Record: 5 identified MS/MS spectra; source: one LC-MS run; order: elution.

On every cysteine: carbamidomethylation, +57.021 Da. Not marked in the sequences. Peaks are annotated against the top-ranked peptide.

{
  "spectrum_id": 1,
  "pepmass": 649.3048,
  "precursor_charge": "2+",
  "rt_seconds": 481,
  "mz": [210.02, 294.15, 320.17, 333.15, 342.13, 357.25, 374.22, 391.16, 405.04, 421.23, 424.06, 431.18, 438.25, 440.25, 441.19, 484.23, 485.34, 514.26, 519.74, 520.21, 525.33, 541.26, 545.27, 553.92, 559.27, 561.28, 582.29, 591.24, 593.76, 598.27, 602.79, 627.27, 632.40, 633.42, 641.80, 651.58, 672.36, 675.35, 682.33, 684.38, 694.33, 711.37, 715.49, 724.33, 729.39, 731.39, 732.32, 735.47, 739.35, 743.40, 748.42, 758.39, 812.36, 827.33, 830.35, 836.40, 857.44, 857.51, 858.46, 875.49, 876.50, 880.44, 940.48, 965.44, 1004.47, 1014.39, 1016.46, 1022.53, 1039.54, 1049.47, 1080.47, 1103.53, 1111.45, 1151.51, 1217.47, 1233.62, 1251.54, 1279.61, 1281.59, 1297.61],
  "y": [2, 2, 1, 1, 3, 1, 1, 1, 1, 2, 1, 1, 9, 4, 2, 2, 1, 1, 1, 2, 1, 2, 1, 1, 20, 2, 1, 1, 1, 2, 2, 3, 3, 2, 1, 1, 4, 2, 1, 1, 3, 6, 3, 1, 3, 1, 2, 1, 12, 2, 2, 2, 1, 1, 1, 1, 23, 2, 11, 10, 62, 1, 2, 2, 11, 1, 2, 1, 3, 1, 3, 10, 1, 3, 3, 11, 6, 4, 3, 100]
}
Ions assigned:
559.27 y(5)
672.36 y(6)
743.40 y(7)
857.44 y(8)
1004.47 y(9)
1103.53 y(10)
294.15 b(3)
441.19 b(4)
739.35 b(7)
836.40 b(8)
965.44 b(9)
1080.47 b(10)
1151.51 b(11)
541.26 y(5)-H2O
1039.54 y(10)-CH4SO
675.35 b(7)-CH4SO
1297.61 precursor
342.13 int(PED)
Sequences that fit:
- GHVM[+15.9949]NALPEDAK, 90%
Molecular formula: C54H88N16O19S
Theoretical neutral mass: 1296.6132 Da
Precursor mass error: -14.0 ppm
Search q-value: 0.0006

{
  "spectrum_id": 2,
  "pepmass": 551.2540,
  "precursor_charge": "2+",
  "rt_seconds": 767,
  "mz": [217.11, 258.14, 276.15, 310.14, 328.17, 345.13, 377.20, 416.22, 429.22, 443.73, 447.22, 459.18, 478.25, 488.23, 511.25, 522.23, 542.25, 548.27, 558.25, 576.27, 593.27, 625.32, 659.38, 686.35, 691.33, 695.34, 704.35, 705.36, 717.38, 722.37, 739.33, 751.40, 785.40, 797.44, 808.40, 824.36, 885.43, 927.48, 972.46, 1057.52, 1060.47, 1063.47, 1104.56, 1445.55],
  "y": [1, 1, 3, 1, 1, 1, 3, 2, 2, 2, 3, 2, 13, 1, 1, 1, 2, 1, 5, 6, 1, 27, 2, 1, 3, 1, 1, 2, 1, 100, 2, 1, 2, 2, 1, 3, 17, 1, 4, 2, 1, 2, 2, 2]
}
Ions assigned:
276.15 y(2)
377.20 y(3)
478.25 y(4)
625.32 y(5)
722.37 y(6)
885.43 y(7)
972.46 y(8)
258.14 y(2)-H2O
704.35 y(6)-H2O
459.18 b(4)-H2O
542.25 precursor-H2O²⁺
447.22 int(PFTT)
Sequences that fit:
- ESYPFTTEK, 99%
Molecular formula: C50H72N10O18
Theoretical neutral mass: 1100.5026 Da
Precursor mass error: -8.3 ppm
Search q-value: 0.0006

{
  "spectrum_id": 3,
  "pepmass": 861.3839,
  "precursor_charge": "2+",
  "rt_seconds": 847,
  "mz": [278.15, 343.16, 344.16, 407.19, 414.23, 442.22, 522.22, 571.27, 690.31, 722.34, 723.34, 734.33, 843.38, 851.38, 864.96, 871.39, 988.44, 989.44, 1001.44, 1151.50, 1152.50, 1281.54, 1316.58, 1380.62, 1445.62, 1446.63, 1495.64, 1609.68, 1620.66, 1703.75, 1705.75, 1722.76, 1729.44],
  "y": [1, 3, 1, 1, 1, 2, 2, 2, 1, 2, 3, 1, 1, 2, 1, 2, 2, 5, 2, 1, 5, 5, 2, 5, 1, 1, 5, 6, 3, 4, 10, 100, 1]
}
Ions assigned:
278.15 y(2)
407.19 y(3)
522.22 y(4)
722.34 y(6)
851.38 y(7)
988.44 y(8)
1151.50 y(9)
690.31 y(11)²⁺
343.16 b(3)
442.22 b(4)
571.27 b(5)
734.33 b(6)
871.39 b(7)
Sequences that fit:
- LNDVEYHESIDEMK, 90%
Molecular formula: C73H112N18O28S
Theoretical neutral mass: 1720.7614 Da
Precursor mass error: -4.7 ppm
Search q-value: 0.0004

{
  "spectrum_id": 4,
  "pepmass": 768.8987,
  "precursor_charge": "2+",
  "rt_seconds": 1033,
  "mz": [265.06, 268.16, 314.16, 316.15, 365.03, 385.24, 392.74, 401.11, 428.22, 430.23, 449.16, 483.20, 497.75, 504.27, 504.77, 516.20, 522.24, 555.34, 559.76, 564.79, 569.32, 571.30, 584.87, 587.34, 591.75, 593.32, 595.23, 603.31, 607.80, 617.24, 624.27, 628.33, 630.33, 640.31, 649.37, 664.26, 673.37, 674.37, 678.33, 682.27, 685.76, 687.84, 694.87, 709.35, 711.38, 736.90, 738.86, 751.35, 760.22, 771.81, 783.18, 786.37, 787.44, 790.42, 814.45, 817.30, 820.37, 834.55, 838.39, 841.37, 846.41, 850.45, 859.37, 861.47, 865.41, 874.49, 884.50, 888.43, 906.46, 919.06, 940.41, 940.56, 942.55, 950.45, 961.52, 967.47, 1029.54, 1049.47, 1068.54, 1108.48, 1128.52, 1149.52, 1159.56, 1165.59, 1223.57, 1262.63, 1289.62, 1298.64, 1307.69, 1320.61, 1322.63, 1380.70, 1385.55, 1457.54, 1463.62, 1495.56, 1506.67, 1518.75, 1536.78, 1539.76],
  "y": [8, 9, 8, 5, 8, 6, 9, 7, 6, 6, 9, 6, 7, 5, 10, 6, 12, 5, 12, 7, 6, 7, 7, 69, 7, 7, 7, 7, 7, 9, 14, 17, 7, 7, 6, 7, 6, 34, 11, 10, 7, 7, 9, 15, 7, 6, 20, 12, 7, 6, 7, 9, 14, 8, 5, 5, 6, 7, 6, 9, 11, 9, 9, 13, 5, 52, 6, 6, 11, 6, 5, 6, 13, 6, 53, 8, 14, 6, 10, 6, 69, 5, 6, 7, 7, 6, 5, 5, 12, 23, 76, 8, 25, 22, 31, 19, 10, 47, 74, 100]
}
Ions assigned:
587.34 y(5)
674.37 y(6)
787.44 y(7)
874.49 y(8)
961.52 y(9)
1223.57 y(11)
1322.63 y(12)
950.45 b(9)
1289.62 b(12)
569.32 y(5)-H2O
736.90 precursor-CH4SO²⁺
1536.78 precursor
Sequences that fit:
- TIVDM[+15.9949]SSISPIETK, 90%
Molecular formula: C65H113N15O25S
Theoretical neutral mass: 1535.7753 Da
Precursor mass error: +4.9 ppm
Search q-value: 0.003

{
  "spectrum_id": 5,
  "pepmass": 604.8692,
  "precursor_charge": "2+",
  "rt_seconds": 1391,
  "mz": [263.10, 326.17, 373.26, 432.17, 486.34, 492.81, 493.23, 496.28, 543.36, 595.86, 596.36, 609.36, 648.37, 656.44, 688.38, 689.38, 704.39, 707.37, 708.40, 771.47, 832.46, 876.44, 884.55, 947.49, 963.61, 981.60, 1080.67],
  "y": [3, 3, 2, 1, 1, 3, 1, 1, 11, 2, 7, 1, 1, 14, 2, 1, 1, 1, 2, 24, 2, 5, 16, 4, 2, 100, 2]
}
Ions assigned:
373.26 y(3)
486.34 y(4)
543.36 y(5)
656.44 y(6)
771.47 y(7)
884.55 y(8)
981.60 y(9)
1080.67 y(10)
648.37 b(6)-H2O
595.86 precursor-H2O²⁺
326.17 int(PLD)
609.36 int(PLDLGL)
Sequences that fit:
- QVPLDLGLVVR, 99%
Molecular formula: C55H97N15O15
Theoretical neutral mass: 1207.7289 Da
Precursor mass error: -4.1 ppm
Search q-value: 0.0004

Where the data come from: Peptides were generated by digestion with trypsin. Spectra were acquired on timsTOF Pro.